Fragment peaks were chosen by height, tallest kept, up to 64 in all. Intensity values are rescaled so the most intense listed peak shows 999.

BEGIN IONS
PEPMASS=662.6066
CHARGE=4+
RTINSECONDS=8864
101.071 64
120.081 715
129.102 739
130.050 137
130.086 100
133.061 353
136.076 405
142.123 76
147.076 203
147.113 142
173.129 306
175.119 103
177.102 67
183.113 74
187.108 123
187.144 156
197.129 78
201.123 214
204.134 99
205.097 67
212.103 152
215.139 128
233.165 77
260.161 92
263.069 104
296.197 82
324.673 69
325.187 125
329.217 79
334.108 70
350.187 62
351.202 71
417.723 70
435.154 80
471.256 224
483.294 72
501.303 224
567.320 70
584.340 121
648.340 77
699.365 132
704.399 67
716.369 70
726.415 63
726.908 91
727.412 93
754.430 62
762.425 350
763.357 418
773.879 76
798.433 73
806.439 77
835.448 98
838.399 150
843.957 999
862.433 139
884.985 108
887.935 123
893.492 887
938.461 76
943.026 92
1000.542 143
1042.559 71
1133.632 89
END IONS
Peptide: KTVTAM(ox)DVVYALKRQGRTLYGFGG, probability 0.90
Modifications: oxidation on M6
Chemical formula: C118H191N33O34S
Monoisotopic mass: 2646.3952 Da
Error: +0.8 ppm
Explained intensity: 63%
Protein match: Histone H4 (H4C1, P62805)
Observed mass: 2646.397 Da
Identified fragments: 101.071 Imm-Q; 120.081 Imm-F; 133.061 y2; 136.076 Imm-Y; 173.129 TV-CO internal; 177.102 GF-CO internal; 183.113 TV-H2O internal; 187.144 TL-CO internal; 197.129 TL-H2O internal; 201.123 TV internal; 205.097 GF internal; 215.139 TL internal; 263.069 M(ox)D internal; 324.673 b6++; 329.217 b3; 334.108 AM(ox)D internal; 435.154 TAM(ox)D internal; 483.294 b5-H2O; 501.303 b5; 584.340 b6-CH4SO; 648.340 b6; 699.365 b7-CH4SO; 716.369 y19+++; 726.908 y13++; 727.412 y13++ iso1; 762.425 y14++; 798.433 b8-CH4SO; 835.448 y15-NH3++; 843.957 y15++; 862.433 b8; 884.985 y16-NH3++; 893.492 y16++; 943.026 y17++; 1000.542 y18++

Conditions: The analysed material came from Homo sapiens. The experiment used HCD for fragmentation.